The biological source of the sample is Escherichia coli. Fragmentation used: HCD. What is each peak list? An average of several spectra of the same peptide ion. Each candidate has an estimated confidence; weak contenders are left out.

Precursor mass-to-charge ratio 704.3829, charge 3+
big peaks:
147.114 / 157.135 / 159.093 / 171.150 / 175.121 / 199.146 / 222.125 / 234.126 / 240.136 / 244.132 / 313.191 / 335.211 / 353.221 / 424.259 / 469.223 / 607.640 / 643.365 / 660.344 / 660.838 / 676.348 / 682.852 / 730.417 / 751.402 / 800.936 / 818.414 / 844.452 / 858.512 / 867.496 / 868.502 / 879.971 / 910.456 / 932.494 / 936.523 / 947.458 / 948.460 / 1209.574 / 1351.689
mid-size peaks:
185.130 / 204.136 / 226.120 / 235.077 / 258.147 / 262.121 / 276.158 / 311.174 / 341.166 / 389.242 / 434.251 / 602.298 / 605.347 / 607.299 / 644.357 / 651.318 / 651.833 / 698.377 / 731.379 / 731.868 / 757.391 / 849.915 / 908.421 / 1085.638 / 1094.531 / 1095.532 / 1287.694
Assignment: Q[Gln->pyro-Glu]KLASVTDAENIKNQVLEK, probability 99%
Modified residues: cyclisation to pyroglutamate on Q1
Calculated monoisotopic mass: 2110.1270 Da
Bonds covered: 12 of 18
Residues whose order the peaks leave open: Q1-K2, T7-D8, A9-E10, N11-I12, N14-V16
Ions assigned: 147.114: y1+; 222.125: b2-H2O+; 240.136: b2+; 258.147: y2-H2O+; 276.158: y2+; 335.211: b3-H2O+; 353.221: b3+; 389.242: y3+; 424.259: b4+; 643.365: y11++; 730.417: y6+; 751.402: y13++; 800.936: y14++; 844.452: y15++; 858.512: y7+; 879.971: y16++; 936.523: y17++; 1085.638: y9+